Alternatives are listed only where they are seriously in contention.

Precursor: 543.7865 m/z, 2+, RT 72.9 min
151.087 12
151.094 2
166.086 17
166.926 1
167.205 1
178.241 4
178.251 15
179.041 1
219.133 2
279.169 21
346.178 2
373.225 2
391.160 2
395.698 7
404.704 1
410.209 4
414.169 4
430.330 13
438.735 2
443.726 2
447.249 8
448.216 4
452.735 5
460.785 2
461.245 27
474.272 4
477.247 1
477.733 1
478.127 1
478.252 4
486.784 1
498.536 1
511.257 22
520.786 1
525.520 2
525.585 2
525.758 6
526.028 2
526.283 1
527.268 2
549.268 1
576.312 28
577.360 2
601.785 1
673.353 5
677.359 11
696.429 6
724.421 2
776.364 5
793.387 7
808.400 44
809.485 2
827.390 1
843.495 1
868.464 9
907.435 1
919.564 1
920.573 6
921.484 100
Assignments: 166.086 (y1+), 279.169 (y2+), 346.178 (b3-NH3+), 395.698 (b7-H2O++), 404.704 (b7++), 410.209 (y3+), 448.216 (int FSNV), 452.735 (b8-NH3++), 461.245 (b8++), 477.247 (b4+), 511.257 (y4+), 576.312 (b5+), 677.359 (b6+), 793.387 (y7-H2O+), 808.400 (b7+), 921.484 (b8+)
Best hit: KFSNVTMLF (confidence 99%)
Modified residues: none
Intensity explained: 67%
Backbone bonds with an ion: 5 of 8
From protein: Guanylate cyclase soluble subunit alpha-1 (GUCY1A1, Q02108)
Observed mass: 1085.558 Da
Order not shown by the fragments: K1-N4

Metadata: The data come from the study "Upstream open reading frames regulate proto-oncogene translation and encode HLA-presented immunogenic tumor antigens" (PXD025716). Sample species: Homo sapiens. Conditions of this sample: material: CD34-enriched hematopoietic progenitor cells from mobilized blood; clinical group: benign (no hematological malignancy); extract: HLA class I peptides (W6/32 immunoaffinity); method: nano-LC-MS/MS, Orbitrap Fusion Lumos, CID, positive. Enzyme: none (no digestion step). Fragmentation technique: CID.